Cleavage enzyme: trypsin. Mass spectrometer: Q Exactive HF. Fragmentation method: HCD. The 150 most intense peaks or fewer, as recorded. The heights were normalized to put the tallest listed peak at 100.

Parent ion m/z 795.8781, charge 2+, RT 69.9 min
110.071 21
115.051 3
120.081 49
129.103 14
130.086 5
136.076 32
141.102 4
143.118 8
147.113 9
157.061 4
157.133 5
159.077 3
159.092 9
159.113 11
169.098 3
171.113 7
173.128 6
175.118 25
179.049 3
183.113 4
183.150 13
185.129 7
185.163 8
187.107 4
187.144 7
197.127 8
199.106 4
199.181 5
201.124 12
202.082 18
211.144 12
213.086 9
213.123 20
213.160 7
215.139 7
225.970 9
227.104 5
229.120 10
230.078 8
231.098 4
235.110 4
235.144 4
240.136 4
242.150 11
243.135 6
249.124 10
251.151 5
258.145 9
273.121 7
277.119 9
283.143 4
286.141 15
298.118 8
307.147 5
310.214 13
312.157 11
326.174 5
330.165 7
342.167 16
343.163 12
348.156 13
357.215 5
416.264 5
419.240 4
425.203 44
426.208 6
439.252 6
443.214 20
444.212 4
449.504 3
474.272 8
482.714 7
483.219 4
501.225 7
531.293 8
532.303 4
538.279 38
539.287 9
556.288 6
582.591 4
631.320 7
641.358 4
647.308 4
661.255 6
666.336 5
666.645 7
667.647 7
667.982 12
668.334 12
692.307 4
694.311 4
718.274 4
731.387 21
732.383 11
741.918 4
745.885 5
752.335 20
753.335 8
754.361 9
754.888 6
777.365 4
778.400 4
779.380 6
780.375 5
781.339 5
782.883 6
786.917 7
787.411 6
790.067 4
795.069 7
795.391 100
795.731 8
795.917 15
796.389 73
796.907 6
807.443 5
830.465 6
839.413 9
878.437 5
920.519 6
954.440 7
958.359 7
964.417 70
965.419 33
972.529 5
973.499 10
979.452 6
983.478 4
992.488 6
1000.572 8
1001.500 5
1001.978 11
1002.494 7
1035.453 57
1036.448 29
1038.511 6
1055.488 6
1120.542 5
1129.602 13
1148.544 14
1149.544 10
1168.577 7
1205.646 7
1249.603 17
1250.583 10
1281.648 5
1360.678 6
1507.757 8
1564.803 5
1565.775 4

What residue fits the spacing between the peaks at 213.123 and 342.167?
The separation is 129.044, consistent with glutamate (E) at residue mass 129.043.

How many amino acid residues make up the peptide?
Length: 13 residues.

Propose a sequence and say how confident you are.
[Acetyl]-AVETIAPDWEFDR (confidence 99%)

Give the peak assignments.
120.081 immonium F | 159.092 immonium W | 175.118 y1 | 185.129 a2 | 213.123 b2 | 273.121 y2-NH3 | 312.157 internal-VET-H2O | 330.165 internal-VET | 342.167 b3 | 425.203 b4-H2O | 426.208 b4-H2O M+1 | 443.214 b4 | 444.212 b4 M+1 | 482.714 y7++ | 483.219 y7++ M+1 | 538.279 b5-H2O | 539.287 b5-H2O M+1 | 752.335 y5 | 753.335 y5 M+1 | 839.413 b8 | 964.417 y7 | 965.419 y7 M+1 | 1035.453 y8 | 1036.448 y8 M+1 | 1148.544 y9 | 1149.544 y9 M+1 | 1249.603 y10
Another precursor seems to contribute: FEALEGLVAEDLVGK/2 at m/z 795.42, with 147.113 y1 | 277.119 b2 | 348.156 b3 | 647.308 b6 | 830.465 y8 | 1000.572 y10